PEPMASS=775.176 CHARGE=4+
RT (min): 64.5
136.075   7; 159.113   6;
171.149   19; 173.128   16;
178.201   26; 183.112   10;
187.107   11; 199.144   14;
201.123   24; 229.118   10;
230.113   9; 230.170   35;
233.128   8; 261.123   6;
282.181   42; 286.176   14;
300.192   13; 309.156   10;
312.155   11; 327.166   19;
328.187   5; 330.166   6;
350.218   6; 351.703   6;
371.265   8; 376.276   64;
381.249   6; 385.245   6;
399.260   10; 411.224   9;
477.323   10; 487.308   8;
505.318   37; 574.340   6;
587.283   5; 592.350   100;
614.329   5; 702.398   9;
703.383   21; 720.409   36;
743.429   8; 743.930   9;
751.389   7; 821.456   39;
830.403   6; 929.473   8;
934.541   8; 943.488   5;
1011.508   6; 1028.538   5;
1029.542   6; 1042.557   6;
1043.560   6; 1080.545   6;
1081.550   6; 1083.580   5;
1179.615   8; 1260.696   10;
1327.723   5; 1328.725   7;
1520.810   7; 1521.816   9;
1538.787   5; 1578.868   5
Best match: ISVVVETVYTHVLHPYPTQITQSEK[TMT6plex] (confident, 99%)
Modifications: a TMT 6/10/11-plex tag on K25 | Molecular formula: C139[13C]4H226N33[15N]O42 | Theoretical neutral mass: 3096.6698 Da | Matched intensity: 82% | Bond coverage: 13 of 24 | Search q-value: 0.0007 | Protein: Dolichyl-diphosphooligosaccharide--protein glycosyltransferase subunit 1 (Rpn1, Q91YQ5) | Location: 128-152 | Protein's organism: Mus musculus | Measured neutral mass: 3096.675 Da
Fragment ions: 592.350 is y3, 376.276 is y1, 282.181 is b3-H2O, 821.456 is y5, 505.318 is y2, 720.409 is y4, 230.170 is cleaved tag, 201.123 is b2, 703.383 is y16 3+, 327.166 is int(PTQ), 171.149 is int(VV-CO), 173.128 is a2, 286.176 is int(SVV), 199.144 is int(VV), 300.192 is b3, 187.107 is int(SV), 312.155 is int(VET-H2O), 229.118 is int(VE), 399.260 is b4, 309.156 is int(PTQ-H2O), 1260.696 is y9, 183.112 is b2-H2O, 702.398 is y4-H2O, 230.113 is int(TQ), 1521.816 is y11 M+1, 233.128 is int(PY-CO), 487.308 is y2-H2O, 371.265 is a4, 934.541 is y6, 1328.725 is b12 M+1, 136.075 is Y immonium, 1520.810 is y11, 574.340 is y3-H2O, 330.166 is int(VET), 381.249 is b4-H2O, 159.113 is int(SV-CO), 350.218 is int(HVL), 385.245 is int(SVVV), 351.703 is y4-H2O 2+, 261.123 is int(PY), 1327.723 is b12, 328.187 is int(VVE), 587.283 is int(PYPTQ)

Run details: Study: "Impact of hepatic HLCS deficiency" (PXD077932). Organism(s): Mus musculus. Experimental condition: run type: fraction series; material: liver; genotype: Hlcs floxed; time: 24 h fasted; tmt mix: eGFP-injected control and iCre-injected Hlcs liver knockout; fraction: 9. The protease used was trypsin. Spectra were acquired by HCD fragmentation; the instrument was Orbitrap Fusion Lumos.